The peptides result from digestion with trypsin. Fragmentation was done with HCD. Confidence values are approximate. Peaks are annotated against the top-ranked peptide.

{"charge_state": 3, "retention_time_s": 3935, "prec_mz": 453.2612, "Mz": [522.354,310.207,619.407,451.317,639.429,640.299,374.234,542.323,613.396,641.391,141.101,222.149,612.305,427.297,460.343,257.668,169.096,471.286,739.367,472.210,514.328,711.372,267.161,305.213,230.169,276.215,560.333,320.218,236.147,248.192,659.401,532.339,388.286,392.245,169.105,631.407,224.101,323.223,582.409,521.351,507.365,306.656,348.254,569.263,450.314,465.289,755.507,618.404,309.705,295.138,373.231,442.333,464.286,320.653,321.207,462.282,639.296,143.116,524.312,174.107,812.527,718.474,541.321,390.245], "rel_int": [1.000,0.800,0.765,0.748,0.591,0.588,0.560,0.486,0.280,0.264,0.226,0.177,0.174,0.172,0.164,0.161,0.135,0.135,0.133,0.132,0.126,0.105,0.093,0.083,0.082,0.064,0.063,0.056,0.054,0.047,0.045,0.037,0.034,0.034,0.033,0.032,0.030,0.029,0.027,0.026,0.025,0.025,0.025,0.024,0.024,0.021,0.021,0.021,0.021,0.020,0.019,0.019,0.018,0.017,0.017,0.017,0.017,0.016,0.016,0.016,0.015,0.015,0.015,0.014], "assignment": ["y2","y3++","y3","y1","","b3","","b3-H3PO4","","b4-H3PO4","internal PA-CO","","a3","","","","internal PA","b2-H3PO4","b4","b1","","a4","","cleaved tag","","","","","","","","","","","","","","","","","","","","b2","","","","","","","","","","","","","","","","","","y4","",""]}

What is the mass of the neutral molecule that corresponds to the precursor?
First m/z − 1.00728, then × 3: 1356.762 Da.

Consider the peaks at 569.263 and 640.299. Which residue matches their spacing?
Difference 71.036, in line with alanine (A) (residue mass 71.037).

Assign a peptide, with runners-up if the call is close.
[TMTpro]-S[Phospho]PAVPAK[TMTpro] (0.99)

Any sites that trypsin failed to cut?
Zero missed sites.

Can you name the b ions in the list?
b1, b2, b3 and b4.